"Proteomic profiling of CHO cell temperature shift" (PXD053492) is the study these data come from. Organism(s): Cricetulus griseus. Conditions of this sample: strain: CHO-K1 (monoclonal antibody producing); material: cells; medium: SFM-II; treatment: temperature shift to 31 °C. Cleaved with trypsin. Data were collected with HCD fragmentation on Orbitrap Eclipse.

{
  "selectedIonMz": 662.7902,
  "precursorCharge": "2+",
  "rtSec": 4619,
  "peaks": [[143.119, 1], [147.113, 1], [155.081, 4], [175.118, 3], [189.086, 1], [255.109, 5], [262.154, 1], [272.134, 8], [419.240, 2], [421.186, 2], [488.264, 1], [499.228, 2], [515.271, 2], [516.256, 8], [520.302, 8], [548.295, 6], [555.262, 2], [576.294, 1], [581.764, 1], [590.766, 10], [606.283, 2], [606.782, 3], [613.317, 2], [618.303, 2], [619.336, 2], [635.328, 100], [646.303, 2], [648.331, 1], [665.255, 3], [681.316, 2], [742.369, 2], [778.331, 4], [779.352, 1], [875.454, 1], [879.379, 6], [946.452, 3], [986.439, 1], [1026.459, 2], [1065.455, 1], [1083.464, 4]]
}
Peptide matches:
1. GSPGFTLEDMDR | very high
Modified residues: none; Calculated mass: 1323.5765 Da; Error: -8.0 ppm; Intensity explained: 20%; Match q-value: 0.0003; Observed mass: 1323.566 Da; Stretches of unproven order: G1-S2, E8-D9, M10-D11
Peak labels:
y10++ 590.766
y2-H2O+ 272.134
y7+ 879.379
y9+ 1083.464
y6+ 778.331
y5+ 665.255
y1+ 175.118
y8+ 1026.459
y3+ 421.186
y10-H2O++ 581.764
y9-H2O+ 1065.455